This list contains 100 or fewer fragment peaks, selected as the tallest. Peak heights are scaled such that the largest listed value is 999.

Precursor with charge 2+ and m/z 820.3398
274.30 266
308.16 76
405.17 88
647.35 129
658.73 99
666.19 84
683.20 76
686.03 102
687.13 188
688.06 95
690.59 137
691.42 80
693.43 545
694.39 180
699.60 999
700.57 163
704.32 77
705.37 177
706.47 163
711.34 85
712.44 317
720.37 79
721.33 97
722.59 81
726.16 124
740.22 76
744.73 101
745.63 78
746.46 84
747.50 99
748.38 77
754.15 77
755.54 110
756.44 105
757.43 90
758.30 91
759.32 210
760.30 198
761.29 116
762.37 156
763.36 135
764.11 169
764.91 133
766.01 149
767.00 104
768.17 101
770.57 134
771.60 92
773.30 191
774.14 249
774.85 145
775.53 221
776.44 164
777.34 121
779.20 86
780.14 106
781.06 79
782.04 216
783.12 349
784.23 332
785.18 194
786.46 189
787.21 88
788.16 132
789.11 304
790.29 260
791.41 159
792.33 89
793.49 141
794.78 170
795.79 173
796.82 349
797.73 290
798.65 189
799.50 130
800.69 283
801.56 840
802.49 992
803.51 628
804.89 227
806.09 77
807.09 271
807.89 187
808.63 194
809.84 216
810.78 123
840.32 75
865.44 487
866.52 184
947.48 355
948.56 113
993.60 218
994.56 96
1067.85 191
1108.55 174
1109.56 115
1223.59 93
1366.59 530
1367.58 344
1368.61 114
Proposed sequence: IEC(pam)DDKGDGSC(cam)DVR
Estimated probability: 0.90
Mods: propionamide on C3 and carbamidomethylation on C11
Calculated monoisotopic mass: 1638.6614 Da
Peak annotations:
m/z 274.30: y2
m/z 647.35: b5
m/z 693.43: y6
m/z 694.39: y6 13C
m/z 699.60: y12++
m/z 747.50: a6
m/z 764.11: y13++
m/z 775.53: b6
m/z 865.44: y8
m/z 866.52: y8 13C
m/z 947.48: b8
m/z 948.56: b8 13C
m/z 993.60: y9
m/z 994.56: y9 13C
m/z 1108.55: y10
m/z 1109.56: y10 13C
m/z 1223.59: y11
m/z 1366.59: b12
m/z 1367.58: b12 13C

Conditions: Taxonomy: Homo sapiens. The digestion used trypsin. Tandem mass spectra were obtained by CID. Fragment masses are of low resolution, good to about 0.5 m/z.